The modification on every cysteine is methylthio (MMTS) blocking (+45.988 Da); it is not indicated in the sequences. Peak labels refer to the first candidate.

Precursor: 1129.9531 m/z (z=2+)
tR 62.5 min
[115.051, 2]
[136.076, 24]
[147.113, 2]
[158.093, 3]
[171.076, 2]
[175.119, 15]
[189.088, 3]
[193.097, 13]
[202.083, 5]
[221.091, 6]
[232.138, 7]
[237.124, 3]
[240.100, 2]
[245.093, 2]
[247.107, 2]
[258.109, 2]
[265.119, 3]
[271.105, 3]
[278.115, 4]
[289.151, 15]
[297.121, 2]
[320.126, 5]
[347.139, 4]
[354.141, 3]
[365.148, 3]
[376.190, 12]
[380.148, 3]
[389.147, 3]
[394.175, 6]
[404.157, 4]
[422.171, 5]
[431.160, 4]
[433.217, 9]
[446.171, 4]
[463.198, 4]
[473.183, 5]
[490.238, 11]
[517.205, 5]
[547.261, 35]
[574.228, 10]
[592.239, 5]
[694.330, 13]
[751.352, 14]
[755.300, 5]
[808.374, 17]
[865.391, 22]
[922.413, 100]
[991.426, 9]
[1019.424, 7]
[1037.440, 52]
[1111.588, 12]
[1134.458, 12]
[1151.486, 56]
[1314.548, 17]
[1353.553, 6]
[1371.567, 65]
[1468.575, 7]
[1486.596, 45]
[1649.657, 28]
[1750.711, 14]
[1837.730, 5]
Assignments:
* 175.119 = y1 +R
* 232.138 = y2 +G
* 376.190 = y4 +SG
* 433.217 = y5 +G
* 490.238 = y6 +G
* 547.261 = y7 +G
* 694.330 = y8 +F
* 751.352 = y9 +G
* 808.374 = y10 +G
* 865.391 = y11 +G
* 922.413 = y12 +G
* 1037.440 = y13 +N(deam)
* 1151.486 = y14 +N
* 1314.548 = y15 +Y
* 1371.567 = y16 +G
* 1486.596 = y17 +D
* 1649.657 = y18 +Y
* 1750.711 = y19 +T
* 1837.730 = y20 +S
* 221.091 = b2 +GY
* 278.115 = b3 +G
* 422.171 = b5 +GS
* 158.093 = y1-NH3
* 1019.424 = y13-H2O
* 1134.458 = y14-NH3
* 1353.553 = y16-H2O
* 1468.575 = y17-H2O
* 404.157 = b5-H2O
* 592.239 = b7-H2O
* 755.300 = b8-H2O
* 193.097 = a2
* 394.175 = a5
* 115.051 = int(GG)
* 171.076 = int(ST-H2O)
* 189.088 = int(ST)
* 202.083 = int(GGS)
* 237.124 = int(TY-CO)
* 247.107 = int(TY-H2O)
* 265.119 = int(TY)
* 365.148 = int(YGGS)
* 380.148 = int(TYD)
* 136.076 = Y immonium
First choice: GYGGSSTYDGYNN(deam)GGGGFGGGSGGR
Est. probability: 98%
Other candidates: nothing close
Modified residues: deamidation on N13; Monoisotopic mass: 2257.8897 Da; Precursor mass error: +0.9 ppm; Matched intensity: 88%; Bond coverage: 21 of 24; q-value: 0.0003

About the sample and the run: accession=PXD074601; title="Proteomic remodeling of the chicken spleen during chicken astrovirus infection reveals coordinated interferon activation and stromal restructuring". The sample was obtained from Gallus gallus. The sample: strain: specific-pathogen-free White Leghorn; material: spleen; time: 4 days post-infection. Proteolysis: trypsin. What were the spectra measured on? Q Exactive.